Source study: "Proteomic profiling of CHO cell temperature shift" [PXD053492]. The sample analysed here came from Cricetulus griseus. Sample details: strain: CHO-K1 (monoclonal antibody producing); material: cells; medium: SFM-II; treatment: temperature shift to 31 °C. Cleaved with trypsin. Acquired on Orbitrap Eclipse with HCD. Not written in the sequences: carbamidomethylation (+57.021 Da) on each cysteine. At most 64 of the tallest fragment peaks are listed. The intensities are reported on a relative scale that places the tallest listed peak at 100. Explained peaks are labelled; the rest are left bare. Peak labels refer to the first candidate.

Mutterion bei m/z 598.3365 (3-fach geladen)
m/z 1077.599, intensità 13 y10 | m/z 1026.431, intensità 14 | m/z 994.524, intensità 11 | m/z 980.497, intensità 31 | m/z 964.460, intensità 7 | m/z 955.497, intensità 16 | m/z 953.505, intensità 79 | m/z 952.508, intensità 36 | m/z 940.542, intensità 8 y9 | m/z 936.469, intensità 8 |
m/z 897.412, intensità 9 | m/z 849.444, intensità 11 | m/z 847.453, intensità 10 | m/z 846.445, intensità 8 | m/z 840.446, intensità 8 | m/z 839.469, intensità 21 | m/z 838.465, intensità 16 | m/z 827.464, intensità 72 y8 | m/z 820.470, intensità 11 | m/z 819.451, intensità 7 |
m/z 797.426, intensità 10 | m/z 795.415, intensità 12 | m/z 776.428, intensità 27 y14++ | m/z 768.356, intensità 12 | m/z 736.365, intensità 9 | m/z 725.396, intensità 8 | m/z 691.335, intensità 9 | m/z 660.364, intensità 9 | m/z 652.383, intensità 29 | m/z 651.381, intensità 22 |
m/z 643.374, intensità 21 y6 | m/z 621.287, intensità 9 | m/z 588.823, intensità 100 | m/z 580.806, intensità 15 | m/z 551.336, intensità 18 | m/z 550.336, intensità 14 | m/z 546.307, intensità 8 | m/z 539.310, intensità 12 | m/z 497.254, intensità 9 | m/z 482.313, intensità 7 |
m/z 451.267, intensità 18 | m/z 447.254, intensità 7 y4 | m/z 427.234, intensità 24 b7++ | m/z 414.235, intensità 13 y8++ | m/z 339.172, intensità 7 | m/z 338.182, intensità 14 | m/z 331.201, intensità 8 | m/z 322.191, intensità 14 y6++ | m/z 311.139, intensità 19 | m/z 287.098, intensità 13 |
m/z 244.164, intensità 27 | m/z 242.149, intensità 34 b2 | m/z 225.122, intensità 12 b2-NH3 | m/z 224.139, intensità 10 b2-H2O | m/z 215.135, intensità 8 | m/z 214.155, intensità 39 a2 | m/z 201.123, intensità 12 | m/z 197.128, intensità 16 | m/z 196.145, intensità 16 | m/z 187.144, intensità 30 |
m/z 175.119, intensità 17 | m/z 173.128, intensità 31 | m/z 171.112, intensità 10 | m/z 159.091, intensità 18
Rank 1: LQM(ox)ITIHLPSPVTAQK - 90%
PTMs: oxidation on M3
Monoisotopic mass: 1791.9917 Da
Precursor error: -2.2 ppm
Share of listed intensity explained: 25%
Cleavages seen: 6 of 15
Measured neutral mass: 1791.988 Da
Specificity: one end was not made by the enzyme